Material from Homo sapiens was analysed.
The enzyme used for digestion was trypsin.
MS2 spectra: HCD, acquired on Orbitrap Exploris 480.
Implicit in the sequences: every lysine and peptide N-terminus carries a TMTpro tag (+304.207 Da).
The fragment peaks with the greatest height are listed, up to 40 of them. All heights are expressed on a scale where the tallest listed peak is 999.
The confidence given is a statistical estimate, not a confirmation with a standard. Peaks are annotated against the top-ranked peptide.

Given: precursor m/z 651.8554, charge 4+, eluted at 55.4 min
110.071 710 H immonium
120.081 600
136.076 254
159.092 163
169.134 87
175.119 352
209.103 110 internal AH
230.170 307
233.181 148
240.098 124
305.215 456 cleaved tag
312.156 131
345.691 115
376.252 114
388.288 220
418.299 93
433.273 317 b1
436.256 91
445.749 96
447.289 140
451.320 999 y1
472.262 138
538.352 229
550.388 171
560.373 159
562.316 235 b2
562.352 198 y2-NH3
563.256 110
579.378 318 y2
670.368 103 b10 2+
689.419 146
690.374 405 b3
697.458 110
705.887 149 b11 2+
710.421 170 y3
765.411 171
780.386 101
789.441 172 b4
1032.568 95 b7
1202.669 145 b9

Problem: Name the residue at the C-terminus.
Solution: Lysine (K)

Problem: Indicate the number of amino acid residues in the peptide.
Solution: Its length is 18 residues.

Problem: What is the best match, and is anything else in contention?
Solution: QEQVTAAVAHAVEQQMQK
Certainty: 99%

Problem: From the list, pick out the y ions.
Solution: y1, y2 and y3.

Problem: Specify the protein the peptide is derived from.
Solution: Calcium homeostasis endoplasmic reticulum protein (CHERP, Q8IWX8), residues 128 to 145.

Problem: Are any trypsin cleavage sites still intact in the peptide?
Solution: Missed cleavages: none.

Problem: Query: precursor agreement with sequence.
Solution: Theoretical m/z = 651.8569, thus error = -2.4 ppm.